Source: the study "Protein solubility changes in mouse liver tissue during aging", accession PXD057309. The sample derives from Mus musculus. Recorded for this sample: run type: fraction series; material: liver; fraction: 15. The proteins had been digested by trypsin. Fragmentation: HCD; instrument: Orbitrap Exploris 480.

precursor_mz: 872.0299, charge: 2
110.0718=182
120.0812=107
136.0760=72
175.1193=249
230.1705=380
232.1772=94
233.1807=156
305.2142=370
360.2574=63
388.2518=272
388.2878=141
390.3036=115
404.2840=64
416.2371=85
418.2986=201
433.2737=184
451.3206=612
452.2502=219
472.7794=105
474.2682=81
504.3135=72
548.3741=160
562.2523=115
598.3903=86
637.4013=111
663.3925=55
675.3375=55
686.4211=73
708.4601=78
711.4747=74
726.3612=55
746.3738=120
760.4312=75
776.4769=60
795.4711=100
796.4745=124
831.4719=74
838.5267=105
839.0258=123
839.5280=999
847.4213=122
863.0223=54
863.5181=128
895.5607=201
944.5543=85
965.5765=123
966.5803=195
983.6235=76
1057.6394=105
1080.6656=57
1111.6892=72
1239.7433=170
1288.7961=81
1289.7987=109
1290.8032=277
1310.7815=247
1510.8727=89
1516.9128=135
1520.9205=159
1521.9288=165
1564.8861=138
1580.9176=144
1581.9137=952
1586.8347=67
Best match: [+304.2071]-QAGAQALILVGLER - very high
Modified residues: a TMTpro tag on the N-terminus | Calculated mass: 1742.0375 Da | Mass error: +4.4 ppm | Matched intensity: 22% | Neutral mass: 1742.045 Da | Order taken from the database: G3-A4, L9-V10, G11-E13
Matched peaks: y1 = 175.1193, intact tag = 305.2142, b1 = 433.2737, y4 = 474.2682, b2 = 504.3135, y6 = 686.4211, b5 = 760.4312, b6 = 831.4719, prec-H2O++ = 863.0223, prec-NH3++ = 863.5181, y8-NH3 = 895.5607, b7 = 944.5543, y9 = 983.6235, b8 = 1057.6394, y10 = 1111.6892, y12 = 1239.7433, y13 = 1310.7815